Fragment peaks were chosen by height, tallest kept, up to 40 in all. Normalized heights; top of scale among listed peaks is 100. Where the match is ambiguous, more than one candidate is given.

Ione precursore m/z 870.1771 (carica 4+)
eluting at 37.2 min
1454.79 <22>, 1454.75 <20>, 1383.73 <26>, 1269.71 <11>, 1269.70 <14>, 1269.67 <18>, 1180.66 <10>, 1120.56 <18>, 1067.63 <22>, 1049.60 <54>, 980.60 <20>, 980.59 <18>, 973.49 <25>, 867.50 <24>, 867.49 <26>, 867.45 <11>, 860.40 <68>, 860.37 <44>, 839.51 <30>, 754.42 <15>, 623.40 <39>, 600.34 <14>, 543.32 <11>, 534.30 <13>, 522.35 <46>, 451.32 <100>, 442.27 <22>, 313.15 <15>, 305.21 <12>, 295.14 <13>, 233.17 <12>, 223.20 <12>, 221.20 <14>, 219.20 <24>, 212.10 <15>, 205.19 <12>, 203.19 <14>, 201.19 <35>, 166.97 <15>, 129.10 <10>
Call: (+304.21)-HSAPGLLSMANSGPSTNGC(+57.02)QFFITC(+57.02)SK(+304.21)
Certainty: highly likely
PTMs: an iTRAQ 8-plex tag on the N-terminus, carbamidomethylation on C19, carbamidomethylation on C25 and an iTRAQ 8-plex tag on K27
Calculated monoisotopic mass: 3476.7100 Da
Mass error: -8.8 ppm
Taxon: Felis catus
Measured neutral mass: 3476.679 Da
Order not shown by the fragments: S2-A3, P4-G5, M9-A10, S12-S26
Peak assignments:
305.21  cleaved tag
442.27  b1
451.32  y1
534.30  b8++
600.34  b3
754.42  b5
867.49  b6
980.59  b7
1049.60  b8-H2O
1067.63  b8
1180.66  b9-H2O
1269.70  b10
1383.73  b11

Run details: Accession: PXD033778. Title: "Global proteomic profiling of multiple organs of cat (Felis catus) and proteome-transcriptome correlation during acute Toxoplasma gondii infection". The specimen is from Felis catus. The sample: time: 7 days post-infection. The protease here was trypsin. The data come from TripleTOF 5600.